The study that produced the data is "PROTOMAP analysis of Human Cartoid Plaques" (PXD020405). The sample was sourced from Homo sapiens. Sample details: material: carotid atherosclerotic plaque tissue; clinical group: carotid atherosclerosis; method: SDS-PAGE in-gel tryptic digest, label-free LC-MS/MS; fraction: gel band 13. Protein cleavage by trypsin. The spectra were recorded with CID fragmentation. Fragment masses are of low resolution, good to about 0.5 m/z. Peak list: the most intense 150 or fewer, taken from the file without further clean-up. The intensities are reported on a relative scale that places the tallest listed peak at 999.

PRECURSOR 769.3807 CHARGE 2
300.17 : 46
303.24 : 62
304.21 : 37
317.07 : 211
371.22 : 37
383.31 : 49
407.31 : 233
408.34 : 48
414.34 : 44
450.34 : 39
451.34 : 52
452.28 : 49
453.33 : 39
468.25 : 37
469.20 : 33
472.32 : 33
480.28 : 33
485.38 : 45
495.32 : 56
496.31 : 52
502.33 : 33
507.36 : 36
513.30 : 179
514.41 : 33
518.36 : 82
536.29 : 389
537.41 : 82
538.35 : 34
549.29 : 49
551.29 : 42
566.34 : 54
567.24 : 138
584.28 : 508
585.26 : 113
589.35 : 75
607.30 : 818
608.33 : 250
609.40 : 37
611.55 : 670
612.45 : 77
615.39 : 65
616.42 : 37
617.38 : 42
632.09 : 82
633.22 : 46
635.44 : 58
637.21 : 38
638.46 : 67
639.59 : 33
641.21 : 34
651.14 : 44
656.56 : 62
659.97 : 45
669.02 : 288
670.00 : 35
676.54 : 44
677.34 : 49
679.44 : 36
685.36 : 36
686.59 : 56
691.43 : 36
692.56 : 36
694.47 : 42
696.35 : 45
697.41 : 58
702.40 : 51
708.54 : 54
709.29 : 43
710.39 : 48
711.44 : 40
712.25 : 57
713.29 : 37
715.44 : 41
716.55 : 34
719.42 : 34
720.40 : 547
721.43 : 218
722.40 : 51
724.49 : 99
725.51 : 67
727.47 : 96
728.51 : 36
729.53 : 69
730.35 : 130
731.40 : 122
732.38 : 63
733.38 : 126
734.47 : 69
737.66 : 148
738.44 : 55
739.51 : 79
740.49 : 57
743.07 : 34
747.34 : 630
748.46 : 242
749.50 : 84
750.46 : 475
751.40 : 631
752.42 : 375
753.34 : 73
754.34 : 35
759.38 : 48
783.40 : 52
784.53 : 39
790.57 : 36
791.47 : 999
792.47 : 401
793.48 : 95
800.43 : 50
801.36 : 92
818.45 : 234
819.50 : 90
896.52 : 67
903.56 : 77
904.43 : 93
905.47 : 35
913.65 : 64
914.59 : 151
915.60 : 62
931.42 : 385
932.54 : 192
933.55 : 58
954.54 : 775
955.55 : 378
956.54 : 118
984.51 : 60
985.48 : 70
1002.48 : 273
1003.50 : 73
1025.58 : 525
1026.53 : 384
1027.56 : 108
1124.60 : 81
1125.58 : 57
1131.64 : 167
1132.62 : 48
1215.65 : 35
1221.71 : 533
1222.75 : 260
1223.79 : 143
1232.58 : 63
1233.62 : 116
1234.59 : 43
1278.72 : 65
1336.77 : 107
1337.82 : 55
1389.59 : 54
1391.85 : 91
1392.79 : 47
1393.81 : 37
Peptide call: SNDPVAYALAEM(ox)LK
Match confidence: almost certain
Alternatives: -
Elemental formula: C67H108N16O23S
Calculated mass: 1536.7494 Da
Precursor error: -1.7 ppm
Bond coverage: 10 of 13
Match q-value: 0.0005
Protein match: Tropomodulin-1 (TMOD1, P28289)
Location: 236-249
Neutral mass: 1536.747 Da
Order not shown by the fragments: S1-N2, M12-K14
Peak annotations: 791.47: y7, 607.30: y5, 954.54: y8, 611.55: y11++, 747.34: b7, 720.40: y6, 1221.71: y11, 1025.58: y9, 584.28: b6, 792.47: y7 iso1, 536.29: y4, 931.42: b9, 1026.53: y9 iso1, 955.55: y8 iso1, 669.02: y12++, 1002.48: b10, 1222.75: y11 iso1, 608.33: y5 iso1, 748.46: b7 iso1, 818.45: b8, 407.31: y3, 721.43: y6 iso1, 317.07: b3, 932.54: b9 iso1, 513.30: b5 or y9++, 1131.64: b11, 567.24: b6-NH3, 730.35: b7-NH3, 585.26: b6 iso1, 1336.77: y12, 801.36: b8-NH3, 819.50: b8 iso1, 518.36: y4-H2O, 537.41: y4 iso1, 1124.60: y10, 589.35: y5-H2O, 1003.50: b10 iso1, 985.48: b10-NH3, 984.51: b10-H2O, 1125.58: y10 iso1, 495.32: b5-H2O, 1337.82: y12 iso1, 566.34: b6-H2O, 702.40: y6-H2O, 800.43: b8-H2O, 408.34: y3 iso1, 1132.62: b11 iso1, 300.17: b3-NH3